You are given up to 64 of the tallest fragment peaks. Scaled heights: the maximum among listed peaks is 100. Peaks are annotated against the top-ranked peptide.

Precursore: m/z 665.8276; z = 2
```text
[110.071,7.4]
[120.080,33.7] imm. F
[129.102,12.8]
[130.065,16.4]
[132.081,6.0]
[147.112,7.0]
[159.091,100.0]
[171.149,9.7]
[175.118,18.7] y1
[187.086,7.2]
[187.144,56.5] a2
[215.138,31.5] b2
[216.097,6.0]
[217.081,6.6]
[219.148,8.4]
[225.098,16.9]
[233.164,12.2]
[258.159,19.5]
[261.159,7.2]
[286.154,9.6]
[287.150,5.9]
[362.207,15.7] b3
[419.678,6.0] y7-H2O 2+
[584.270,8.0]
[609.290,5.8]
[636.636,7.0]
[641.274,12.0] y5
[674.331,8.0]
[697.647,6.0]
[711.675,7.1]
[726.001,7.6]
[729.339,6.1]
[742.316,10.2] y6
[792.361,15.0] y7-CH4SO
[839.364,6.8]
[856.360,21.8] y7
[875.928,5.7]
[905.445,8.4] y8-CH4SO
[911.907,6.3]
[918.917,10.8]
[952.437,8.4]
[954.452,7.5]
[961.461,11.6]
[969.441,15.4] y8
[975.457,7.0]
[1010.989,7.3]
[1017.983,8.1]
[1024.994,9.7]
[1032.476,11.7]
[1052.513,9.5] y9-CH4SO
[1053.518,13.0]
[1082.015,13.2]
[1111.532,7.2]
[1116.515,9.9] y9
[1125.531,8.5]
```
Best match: TIFINTGFM[Oxidation]DR
Estimated confidence: high
PTMs: oxidation on M9 | Precursor error: +1.4 ppm | Bonds covered: 6 of 10 | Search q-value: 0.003 | Order not shown by the fragments: T1-I2, G7-D10

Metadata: Experimental condition: material: biological traces on historical clothing; extract: SDS-PAGE single band, trypsin digest. Protease for the digest: trypsin. Tandem mass spectra were obtained on Orbitrap Astral.